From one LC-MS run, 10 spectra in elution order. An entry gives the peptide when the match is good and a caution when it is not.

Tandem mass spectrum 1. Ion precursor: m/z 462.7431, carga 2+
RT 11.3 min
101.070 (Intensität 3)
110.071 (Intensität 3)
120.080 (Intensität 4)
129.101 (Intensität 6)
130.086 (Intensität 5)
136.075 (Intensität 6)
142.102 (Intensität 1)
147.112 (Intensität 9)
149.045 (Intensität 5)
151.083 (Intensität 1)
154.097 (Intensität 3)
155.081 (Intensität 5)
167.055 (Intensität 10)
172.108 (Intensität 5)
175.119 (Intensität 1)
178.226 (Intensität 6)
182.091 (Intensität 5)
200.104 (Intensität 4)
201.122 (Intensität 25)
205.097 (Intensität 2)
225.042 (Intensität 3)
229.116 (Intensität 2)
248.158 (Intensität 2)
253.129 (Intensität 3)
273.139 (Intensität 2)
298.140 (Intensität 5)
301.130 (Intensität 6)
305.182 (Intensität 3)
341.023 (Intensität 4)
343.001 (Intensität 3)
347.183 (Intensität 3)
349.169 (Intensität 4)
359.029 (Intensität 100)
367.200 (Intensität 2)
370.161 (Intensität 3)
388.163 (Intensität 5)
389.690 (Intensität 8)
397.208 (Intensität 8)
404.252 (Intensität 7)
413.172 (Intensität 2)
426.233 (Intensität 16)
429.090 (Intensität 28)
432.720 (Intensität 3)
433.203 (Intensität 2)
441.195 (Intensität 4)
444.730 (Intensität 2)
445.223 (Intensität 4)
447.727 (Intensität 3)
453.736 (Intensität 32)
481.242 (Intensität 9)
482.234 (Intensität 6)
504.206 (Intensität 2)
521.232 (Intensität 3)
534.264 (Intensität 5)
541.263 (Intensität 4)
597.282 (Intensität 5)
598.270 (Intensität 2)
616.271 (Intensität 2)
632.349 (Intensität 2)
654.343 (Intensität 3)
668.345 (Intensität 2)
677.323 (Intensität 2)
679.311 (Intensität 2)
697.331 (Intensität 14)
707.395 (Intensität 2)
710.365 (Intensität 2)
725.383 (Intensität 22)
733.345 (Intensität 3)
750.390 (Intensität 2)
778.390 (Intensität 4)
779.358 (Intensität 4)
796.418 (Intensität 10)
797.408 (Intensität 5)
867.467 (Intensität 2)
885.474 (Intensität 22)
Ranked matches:
1. QAAIDVGTK, carrying a sodium ion in place of a proton (+21.982 Da) at an undetermined site [90%]
Identified fragments:
101.070  a1
129.101  y1-H2O
130.086  y1-NH3
147.112  y1
172.108  a2
182.091  b2-H2O
200.104  b2
248.158  y2
253.129  b3-H2O
305.182  y3
367.200  b4-NH3
404.252  y4
453.736  precursor-H2O++
504.206  b5-NH3
521.232  b5
541.263  y5
654.343  y6
677.323  b7
725.383  y7
796.418  y8

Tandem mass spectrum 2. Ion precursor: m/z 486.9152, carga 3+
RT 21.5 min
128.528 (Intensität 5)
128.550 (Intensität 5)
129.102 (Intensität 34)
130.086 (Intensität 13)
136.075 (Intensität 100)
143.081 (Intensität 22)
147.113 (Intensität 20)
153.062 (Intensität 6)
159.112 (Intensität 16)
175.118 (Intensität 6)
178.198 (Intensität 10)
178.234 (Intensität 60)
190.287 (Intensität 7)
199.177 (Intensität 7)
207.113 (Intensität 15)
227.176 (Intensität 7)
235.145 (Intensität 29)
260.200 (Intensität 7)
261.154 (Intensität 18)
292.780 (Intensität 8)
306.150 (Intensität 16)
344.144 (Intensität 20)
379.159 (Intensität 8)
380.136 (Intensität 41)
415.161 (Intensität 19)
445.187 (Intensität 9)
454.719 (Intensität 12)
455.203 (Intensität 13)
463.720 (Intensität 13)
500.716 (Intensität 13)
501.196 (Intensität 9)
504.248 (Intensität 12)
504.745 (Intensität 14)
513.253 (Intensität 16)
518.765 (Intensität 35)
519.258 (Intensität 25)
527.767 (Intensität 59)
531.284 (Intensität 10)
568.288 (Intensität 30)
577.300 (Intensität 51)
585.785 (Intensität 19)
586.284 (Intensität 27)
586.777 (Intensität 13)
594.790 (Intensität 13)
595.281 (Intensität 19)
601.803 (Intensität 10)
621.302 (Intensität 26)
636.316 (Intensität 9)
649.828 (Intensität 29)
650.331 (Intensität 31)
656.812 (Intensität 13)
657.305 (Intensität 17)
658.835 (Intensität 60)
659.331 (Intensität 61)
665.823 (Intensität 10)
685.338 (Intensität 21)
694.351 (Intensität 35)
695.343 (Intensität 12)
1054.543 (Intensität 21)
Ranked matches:
1. AAYVGGSDLQALKK plus a calcium ion in place of two protons (+37.947 Da), site not determined [40%]
Identified fragments:
129.102  y1-H2O
130.086  y1-NH3
136.075  imm(Y)
143.081  b2
147.113  y1
306.150  b3
518.765  y10-H2O++
519.258  b6
527.767  y10++
568.288  y11-H2O++
577.300  y11++
649.828  y12-H2O++
650.331  y12-H2O++ isotope
656.812  b13++
658.835  y12++
659.331  y12++ isotope
685.338  y13-H2O++
694.351  y13++

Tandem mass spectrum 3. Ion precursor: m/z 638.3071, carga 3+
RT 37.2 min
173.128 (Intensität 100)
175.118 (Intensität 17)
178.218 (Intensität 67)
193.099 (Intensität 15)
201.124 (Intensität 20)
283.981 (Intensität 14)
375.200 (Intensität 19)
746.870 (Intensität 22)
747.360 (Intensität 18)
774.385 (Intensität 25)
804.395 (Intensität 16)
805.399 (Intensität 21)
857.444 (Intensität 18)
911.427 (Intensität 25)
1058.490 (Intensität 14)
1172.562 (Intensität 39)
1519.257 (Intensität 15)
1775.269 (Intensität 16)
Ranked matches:
1. SLGYGYVNFHNVADAER picked at isotope +1 [90%]
Identified fragments:
173.128  a2
175.118  y1
201.124  b2
375.200  y3
774.385  y7
911.427  y8
1058.490  y9
1172.562  y10

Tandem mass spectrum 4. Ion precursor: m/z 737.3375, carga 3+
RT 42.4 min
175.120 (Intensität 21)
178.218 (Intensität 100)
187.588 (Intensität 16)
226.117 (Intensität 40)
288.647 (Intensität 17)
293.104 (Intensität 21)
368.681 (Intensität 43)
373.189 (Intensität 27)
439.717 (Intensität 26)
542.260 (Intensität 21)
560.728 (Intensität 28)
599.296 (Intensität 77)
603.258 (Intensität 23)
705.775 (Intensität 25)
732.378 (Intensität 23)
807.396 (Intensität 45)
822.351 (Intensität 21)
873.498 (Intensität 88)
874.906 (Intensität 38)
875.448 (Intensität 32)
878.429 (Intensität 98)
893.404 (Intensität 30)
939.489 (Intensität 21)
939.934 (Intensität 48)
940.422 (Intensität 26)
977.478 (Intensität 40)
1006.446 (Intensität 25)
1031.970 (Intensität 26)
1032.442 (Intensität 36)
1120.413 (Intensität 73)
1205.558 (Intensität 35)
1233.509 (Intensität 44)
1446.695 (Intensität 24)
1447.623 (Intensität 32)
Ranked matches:
1. FGQEEETYNIVAAHGYFGR, carrying a sodium ion in place of a proton (+21.982 Da) at an undetermined site [90%]
Identified fragments:
175.120  y1
368.681  y6++
439.717  y8++
599.296  y5
807.396  y7
874.906  y15++
878.429  y8
1031.970  y18++
1120.413  b9
1233.509  b10

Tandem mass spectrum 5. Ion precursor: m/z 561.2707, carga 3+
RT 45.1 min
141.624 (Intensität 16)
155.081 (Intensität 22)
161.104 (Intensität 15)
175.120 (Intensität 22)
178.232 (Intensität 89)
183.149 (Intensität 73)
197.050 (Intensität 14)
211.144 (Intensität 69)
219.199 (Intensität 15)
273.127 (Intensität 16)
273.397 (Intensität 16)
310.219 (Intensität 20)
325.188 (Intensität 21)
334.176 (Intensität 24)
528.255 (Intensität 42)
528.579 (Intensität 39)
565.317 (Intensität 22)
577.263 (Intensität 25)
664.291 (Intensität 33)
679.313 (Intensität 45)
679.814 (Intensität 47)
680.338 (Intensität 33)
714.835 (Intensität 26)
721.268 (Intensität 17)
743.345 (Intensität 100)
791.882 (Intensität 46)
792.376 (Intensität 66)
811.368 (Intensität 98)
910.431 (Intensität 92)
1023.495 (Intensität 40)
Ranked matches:
1. VPGAPSADWVDIYNR and a sodium ion in place of a proton (+21.982 Da), position not fixed by the fragments [90%]
Identified fragments:
175.120  y1
325.188  b4
565.317  y4
679.313  y11++
679.814  y11++ isotope
680.338  y5
714.835  y12++
743.345  y13++
791.882  y14++

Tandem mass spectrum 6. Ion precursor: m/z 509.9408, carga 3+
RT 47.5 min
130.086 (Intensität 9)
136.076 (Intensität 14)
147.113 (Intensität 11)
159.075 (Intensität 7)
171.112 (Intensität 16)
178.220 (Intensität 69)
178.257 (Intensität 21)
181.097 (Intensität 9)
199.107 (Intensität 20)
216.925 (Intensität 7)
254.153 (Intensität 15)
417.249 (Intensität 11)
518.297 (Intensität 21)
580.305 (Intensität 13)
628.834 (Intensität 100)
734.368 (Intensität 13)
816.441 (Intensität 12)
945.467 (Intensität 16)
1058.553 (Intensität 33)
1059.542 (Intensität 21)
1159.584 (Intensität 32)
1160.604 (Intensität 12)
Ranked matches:
1. ASIPTIEYLTAAGAK and a sodium ion in place of a proton (+21.982 Da), position not fixed by the fragments [90%]
Identified fragments:
130.086  y1-NH3
136.076  imm(Y)
147.113  y1
159.075  b2
171.112  internal PT-CO
181.097  internal PT-H2O
199.107  internal PT
254.153  b3-H2O
417.249  y5
518.297  y6
580.305  y11++
628.834  y12++
734.368  b7
945.467  y9
1058.553  y10
1159.584  y11

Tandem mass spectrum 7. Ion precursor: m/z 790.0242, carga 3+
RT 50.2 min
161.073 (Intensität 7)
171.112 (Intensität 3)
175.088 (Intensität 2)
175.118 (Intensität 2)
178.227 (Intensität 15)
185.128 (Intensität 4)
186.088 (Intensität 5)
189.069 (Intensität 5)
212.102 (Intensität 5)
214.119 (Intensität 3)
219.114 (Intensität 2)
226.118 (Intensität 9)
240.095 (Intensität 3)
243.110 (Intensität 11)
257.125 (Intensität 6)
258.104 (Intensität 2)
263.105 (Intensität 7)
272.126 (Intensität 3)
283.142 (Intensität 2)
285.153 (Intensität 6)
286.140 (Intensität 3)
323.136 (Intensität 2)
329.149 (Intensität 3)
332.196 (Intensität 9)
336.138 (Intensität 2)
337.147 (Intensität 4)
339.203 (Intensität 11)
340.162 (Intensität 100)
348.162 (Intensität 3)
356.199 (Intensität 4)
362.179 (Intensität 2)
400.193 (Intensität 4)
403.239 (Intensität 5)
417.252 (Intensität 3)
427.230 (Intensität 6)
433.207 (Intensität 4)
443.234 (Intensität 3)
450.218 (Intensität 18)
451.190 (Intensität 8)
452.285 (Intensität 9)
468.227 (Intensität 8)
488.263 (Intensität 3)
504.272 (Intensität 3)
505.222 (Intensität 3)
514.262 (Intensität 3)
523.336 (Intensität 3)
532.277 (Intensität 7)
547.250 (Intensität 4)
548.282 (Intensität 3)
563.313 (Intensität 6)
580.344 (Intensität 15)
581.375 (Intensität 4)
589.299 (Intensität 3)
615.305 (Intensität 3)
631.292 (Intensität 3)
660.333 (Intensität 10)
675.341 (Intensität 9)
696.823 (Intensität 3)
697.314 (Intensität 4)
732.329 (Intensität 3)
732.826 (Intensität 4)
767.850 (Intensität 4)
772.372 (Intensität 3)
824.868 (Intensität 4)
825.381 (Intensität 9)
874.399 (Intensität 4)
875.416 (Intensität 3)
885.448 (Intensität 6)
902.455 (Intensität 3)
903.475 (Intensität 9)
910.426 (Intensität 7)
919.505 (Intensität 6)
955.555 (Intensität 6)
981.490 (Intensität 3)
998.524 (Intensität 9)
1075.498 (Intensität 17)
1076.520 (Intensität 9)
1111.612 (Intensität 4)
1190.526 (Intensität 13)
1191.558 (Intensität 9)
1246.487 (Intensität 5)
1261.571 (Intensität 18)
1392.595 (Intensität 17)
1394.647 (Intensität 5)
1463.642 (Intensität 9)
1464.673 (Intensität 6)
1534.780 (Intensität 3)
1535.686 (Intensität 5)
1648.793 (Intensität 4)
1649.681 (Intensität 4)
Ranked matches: no confident match

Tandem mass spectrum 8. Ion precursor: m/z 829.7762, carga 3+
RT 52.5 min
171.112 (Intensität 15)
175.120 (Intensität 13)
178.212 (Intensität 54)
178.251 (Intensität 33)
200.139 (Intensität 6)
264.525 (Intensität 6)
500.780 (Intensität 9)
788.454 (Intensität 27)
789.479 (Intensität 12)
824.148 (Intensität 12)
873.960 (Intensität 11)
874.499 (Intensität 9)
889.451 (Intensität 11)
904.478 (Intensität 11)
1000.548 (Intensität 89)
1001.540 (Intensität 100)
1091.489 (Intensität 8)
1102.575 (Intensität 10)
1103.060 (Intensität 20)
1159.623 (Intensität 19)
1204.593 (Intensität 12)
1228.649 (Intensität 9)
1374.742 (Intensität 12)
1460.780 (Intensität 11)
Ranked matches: no reliable match

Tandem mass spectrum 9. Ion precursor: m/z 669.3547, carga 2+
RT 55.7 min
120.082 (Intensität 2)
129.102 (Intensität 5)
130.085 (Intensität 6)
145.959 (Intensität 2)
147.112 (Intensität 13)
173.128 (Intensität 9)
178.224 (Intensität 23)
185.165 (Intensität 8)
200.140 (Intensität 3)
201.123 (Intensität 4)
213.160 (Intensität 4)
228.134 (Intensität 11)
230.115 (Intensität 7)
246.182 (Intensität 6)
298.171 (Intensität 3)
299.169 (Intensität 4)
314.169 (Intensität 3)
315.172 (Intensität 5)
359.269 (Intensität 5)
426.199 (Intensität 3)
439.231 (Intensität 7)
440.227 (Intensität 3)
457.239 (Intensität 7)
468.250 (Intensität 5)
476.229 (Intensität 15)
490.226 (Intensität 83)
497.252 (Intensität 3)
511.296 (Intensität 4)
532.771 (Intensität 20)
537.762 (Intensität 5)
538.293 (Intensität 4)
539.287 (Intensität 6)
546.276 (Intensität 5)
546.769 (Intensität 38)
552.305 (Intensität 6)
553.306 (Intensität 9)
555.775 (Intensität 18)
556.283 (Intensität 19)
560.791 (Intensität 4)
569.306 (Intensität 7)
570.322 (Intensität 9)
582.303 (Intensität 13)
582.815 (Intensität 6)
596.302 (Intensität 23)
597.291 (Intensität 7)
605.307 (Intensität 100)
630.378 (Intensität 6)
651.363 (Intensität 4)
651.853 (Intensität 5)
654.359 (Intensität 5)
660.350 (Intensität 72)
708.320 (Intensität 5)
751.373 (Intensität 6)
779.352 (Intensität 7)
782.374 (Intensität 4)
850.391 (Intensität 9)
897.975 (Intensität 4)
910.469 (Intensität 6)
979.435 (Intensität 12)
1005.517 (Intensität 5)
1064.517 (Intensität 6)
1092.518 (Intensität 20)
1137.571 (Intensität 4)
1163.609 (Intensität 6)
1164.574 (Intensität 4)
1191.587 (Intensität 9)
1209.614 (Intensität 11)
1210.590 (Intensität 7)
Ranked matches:
1. SLNLLEAAELVK + a calcium ion in place of two protons (+37.947 Da) (site open) [90%]
Identified fragments:
129.102  y1-H2O
130.085  y1-NH3
147.112  y1
173.128  a2
201.123  b2
246.182  y2
314.169  internal AEL
315.172  b3
359.269  y3
560.791  y10-NH3++
569.306  y10++
630.378  y6
660.350  precursor-H2O++
708.320  b6
779.352  b7
850.391  b8
910.469  y8
979.435  b9
1005.517  y9-H2O
1092.518  b10
1137.571  y10
1191.587  b11

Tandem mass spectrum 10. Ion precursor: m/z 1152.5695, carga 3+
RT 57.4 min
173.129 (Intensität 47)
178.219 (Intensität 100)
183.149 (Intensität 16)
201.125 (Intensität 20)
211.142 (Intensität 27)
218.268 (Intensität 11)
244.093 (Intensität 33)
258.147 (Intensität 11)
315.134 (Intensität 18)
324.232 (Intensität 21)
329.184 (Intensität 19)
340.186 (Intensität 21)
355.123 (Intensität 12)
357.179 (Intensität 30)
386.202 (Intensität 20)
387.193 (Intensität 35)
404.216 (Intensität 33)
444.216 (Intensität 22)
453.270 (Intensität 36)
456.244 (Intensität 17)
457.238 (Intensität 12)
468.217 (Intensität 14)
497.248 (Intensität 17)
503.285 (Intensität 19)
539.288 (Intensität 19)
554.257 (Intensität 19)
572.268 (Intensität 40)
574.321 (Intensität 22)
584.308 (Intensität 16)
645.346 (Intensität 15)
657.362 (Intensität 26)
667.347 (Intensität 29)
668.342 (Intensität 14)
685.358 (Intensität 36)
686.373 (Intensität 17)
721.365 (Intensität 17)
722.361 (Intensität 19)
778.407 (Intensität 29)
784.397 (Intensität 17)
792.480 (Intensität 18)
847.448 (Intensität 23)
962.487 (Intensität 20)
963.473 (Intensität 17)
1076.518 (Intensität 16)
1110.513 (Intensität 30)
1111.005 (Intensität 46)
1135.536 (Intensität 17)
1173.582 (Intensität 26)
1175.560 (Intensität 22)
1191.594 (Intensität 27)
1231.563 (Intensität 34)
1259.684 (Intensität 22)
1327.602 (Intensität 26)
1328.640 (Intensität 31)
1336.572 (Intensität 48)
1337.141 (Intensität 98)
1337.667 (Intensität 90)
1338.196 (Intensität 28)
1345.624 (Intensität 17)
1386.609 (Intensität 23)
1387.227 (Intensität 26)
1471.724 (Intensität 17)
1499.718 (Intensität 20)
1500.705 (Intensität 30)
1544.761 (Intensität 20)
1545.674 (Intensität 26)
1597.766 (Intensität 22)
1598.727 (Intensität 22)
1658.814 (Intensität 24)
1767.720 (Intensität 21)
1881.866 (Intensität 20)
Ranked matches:
1. TVQDAGLVPIIEPEILMDGDHDIDTTAAVQEK + a sodium ion in place of a proton (+21.982 Da) (site open) [40%]
Identified fragments:
173.129  a2
201.125  b2
244.093  internal DAG
258.147  y2-H2O
315.134  internal QDA
324.232  internal PII
329.184  b3
340.186  internal IEP
357.179  internal VQE
386.202  y3-H2O
387.193  y3-NH3
404.216  y3
444.216  b4
453.270  internal PIIE
503.285  y4
554.257  b6-H2O
572.268  b6
574.321  y5
645.346  y6
657.362  a7
667.347  b7-H2O
685.358  b7
847.448  y8
962.487  y9
1110.513  y20++
1111.005  y20++ isotope
1173.582  y11-NH3
1231.563  y22++
1499.718  y14
1767.720  y16

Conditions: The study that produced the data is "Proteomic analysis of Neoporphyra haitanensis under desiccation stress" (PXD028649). Organism: Pyropia haitanensis. The study asks how the intertidal red alga Neoporphyra haitanensis responds at the protein level to desiccation and rehydration cycling. Thalli were air-dried to set relative water contents and then rehydrated. These runs compare fully hydrated thalli with thalli dried to 5% relative water content, using label-free proteomics. Conditions of this sample: material: thalli; treatment: hydrated (control). Digestion enzyme: trypsin. Data were collected with HCD fragmentation on Orbitrap Fusion Lumos.